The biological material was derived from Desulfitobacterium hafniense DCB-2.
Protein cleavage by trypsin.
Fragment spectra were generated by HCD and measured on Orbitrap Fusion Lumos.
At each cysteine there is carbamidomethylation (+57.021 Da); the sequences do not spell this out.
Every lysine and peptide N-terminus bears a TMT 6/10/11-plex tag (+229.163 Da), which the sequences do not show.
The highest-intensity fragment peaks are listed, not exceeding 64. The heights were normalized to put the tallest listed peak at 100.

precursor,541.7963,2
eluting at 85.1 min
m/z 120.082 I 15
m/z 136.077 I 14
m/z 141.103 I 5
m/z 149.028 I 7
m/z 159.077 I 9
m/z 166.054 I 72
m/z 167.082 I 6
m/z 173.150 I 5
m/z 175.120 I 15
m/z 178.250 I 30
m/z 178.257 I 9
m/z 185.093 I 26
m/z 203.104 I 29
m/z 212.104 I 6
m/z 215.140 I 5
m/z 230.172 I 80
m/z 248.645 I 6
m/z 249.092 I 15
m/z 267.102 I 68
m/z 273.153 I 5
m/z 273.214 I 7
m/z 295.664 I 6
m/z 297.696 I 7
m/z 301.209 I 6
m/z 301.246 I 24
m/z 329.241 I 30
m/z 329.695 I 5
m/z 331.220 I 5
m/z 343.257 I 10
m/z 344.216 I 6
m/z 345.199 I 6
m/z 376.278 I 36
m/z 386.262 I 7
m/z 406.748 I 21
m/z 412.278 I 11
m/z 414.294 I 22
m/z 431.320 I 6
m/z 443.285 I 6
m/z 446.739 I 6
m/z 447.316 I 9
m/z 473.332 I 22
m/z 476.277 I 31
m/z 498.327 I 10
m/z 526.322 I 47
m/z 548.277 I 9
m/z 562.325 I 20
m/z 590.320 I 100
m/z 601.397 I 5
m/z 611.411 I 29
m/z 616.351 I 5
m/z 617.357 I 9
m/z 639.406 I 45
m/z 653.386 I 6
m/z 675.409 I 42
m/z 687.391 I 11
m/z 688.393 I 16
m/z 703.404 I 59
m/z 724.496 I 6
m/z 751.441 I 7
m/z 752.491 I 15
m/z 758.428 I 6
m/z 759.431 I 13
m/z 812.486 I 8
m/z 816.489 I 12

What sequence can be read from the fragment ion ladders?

The precursor at m/z 541.7963 with charge 2+ has a neutral mass of 1081.578 Da.

b ions in order from the N-terminus, measured from a proton (1.007):
b1 329.241: +328.234 = V with the terminal +229.16
b2 476.277: +147.036 = M(+15.99)
b3 590.320: +114.043 = N
b4 703.404: +113.084 = L/I
b5 816.489: +113.085 = L/I
The last b ion falls 248.09 short of MH+ minus water, which corresponds to a gap that could be M(+15.99) + T

From these steps alone: VM(ox)NLL[gap 248.09]. Any L could be I.

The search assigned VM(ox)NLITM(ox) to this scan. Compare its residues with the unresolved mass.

248.09: TM(ox), 248.083 by calculation
Total: 1081.571 Da calculated, 1081.578 Da from the precursor.

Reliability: secure
Fragment annotation: {"590.320": "b3", "230.172": "intact tag", "166.054": "y1", "267.102": "y2", "703.404": "b4", "526.322": "b3-64", "639.406": "b4-64", "675.409": "a4", "476.277": "b2", "329.241": "b1", "203.104": "y2-64", "301.246": "a1", "562.325": "a3", "752.491": "b5-64", "249.092": "y2-18", "816.489": "b5", "412.278": "b2-64"}